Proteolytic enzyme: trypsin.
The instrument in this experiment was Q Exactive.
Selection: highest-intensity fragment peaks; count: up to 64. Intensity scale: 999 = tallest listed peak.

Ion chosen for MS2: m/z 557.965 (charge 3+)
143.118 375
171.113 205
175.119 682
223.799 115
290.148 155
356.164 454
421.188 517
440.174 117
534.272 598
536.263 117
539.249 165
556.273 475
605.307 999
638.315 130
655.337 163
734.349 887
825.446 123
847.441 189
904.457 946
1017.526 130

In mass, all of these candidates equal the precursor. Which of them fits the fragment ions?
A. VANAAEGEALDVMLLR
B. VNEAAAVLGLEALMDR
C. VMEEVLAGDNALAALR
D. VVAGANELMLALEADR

(B)
In terms of matched b and y ions, the counts are 3 for A, 11 for B, 1 for C and 2 for D.

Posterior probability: 99%
Peak labels: 175.119: y1, 290.148: y2, 421.188: y3, 534.272: y4, 605.307: y5, 734.349: y6, 847.441: y7, 904.457: y8, 556.273: b6, 655.337: b7, 825.446: b9, 539.249: b6-NH3, 638.315: b7-NH3, 143.118: int(AV-CO), 171.113: int(AV)